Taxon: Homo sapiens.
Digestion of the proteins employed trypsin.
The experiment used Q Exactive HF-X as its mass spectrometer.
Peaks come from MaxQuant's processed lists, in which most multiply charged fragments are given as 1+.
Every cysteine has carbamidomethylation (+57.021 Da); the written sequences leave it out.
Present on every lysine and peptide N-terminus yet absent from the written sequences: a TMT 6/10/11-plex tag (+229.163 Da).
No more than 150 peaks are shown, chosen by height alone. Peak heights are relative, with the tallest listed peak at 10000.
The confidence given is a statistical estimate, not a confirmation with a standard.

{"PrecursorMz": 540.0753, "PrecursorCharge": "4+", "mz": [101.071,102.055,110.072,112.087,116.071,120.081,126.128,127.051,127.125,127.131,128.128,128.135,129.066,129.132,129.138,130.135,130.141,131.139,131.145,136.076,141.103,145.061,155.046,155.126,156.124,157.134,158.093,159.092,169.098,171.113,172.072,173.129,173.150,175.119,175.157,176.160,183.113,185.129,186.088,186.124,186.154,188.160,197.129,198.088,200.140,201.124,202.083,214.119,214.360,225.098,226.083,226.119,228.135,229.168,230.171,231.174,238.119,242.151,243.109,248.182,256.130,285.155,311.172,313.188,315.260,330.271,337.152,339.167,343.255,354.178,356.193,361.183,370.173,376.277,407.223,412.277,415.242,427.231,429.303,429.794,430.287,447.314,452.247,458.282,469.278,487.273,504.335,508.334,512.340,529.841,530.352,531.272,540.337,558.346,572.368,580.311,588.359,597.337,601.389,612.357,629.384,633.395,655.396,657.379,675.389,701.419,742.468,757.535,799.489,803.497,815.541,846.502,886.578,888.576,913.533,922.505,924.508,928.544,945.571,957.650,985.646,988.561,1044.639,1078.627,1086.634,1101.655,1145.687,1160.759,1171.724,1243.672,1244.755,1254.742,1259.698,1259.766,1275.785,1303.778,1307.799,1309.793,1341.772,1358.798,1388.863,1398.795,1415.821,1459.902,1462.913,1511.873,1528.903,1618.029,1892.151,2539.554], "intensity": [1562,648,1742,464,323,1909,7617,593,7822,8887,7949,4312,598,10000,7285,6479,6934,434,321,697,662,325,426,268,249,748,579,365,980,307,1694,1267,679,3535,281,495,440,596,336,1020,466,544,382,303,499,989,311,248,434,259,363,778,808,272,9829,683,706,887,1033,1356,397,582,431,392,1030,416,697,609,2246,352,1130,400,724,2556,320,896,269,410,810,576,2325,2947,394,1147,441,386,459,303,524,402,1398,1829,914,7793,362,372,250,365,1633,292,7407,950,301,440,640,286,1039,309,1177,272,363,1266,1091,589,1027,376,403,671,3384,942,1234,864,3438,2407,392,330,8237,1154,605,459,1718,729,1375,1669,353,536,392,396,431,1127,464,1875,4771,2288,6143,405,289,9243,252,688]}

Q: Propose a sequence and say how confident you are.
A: LSQALGNVTVVQKGER (firm, 99%)

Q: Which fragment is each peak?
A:
| m/z | ion |
|---|---|
| 101.071 | Imm-Q |
| 102.055 | Imm-E |
| 112.087 | Imm-R-NH3 |
| 126.128 | tag reporter |
| 127.125 | tag reporter |
| 127.131 | tag reporter |
| 128.128 | tag reporter |
| 128.135 | tag reporter |
| 129.132 | tag reporter |
| 129.138 | tag reporter |
| 130.135 | tag reporter |
| 130.141 | tag reporter |
| 131.139 | tag reporter |
| 131.145 | tag reporter |
| 158.093 | y1-NH3+ |
| 175.119 | y1+ |
| 230.171 | tag ion |
| 231.174 | tag ion 13C |
| 242.151 | internal-ALG |
| 285.155 | internal-LGN |
| 313.188 | internal-QAL |
| 315.260 | a1+ |
| 343.255 | b1+ |
| 356.193 | internal-ALGN |
| 361.183 | y3+ |
| 412.277 | b2-H2O+ |
| 415.242 | y5-NH3++ |
| 430.287 | b2+ |
| 530.352 | a3+ |
| 558.346 | b3+ |
| 601.389 | a4+ |
| 612.357 | b4-NH3+ |
| 629.384 | b4+ |
| 701.419 | y4-NH3+ |
| 742.468 | b5+ |
| 799.489 | b6+ |
| 846.502 | y5+ |
| 913.533 | b7+ |
| 928.544 | y6-NH3+ |
| 945.571 | y6+ |
| 1044.639 | y7+ |
| 1145.687 | y8+ |
| 1244.755 | y9+ |
| 1341.772 | y10-NH3+ |
| 1358.798 | y10+ |
| 1398.795 | y11-NH3+ |
| 1415.821 | y11+ |
| 1511.873 | y12-NH3+ |
| 1528.903 | y12+ |

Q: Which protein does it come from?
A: ATP-dependent (S)-NAD(P)H-hydrate dehydratase (NAXD, Q8IW45), residues 234 to 249.